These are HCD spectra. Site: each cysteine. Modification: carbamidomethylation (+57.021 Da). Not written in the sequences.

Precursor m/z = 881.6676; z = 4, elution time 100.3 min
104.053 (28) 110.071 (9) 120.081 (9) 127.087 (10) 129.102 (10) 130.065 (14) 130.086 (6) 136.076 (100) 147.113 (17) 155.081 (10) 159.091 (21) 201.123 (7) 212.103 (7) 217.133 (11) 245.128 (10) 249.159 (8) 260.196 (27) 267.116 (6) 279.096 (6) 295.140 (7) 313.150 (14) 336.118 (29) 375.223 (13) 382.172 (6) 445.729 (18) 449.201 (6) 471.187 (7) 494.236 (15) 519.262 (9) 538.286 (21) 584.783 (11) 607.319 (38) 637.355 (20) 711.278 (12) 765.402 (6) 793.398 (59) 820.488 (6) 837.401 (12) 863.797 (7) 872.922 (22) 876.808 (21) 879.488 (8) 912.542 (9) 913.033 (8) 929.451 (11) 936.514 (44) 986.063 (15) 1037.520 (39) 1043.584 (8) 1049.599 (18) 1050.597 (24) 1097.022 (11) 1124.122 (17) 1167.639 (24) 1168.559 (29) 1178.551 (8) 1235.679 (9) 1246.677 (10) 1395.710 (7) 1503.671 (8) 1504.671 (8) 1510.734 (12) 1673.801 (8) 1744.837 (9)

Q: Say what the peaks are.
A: 104.053 -> immonium M, 110.071 -> immonium H, 120.081 -> immonium F, 136.076 -> immonium Y, 159.091 -> immonium W, 201.123 -> a2, 217.133 -> internal PF-28, 245.128 -> internal PF, 279.096 -> internal DY, 336.118 -> internal YGD, 445.729 -> b7^2+, 449.201 -> internal GDYI, 494.236 -> b4, 519.262 -> b8^2+, 584.783 -> b9^2+, 607.319 -> b5, 711.278 -> internal PFMYGD, 765.402 -> a6, 793.398 -> b6, 837.401 -> y13^2+, 872.922 -> y14^2+, 879.488 -> y7, 936.514 -> y8, 1037.520 -> b8, 1049.599 -> y9, 1097.022 -> y18^2+, 1168.559 -> b9, 1178.551 -> y19^2+, 1235.679 -> y10, 1395.710 -> y11, 1503.671 -> b12, 1504.671 -> b12 iso1, 1510.734 -> y12, 1673.801 -> y13, 1744.837 -> y14

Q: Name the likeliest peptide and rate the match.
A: DLQHIWPFMYGDYIAYDCWLGKVYDLKN (prob. 0.99)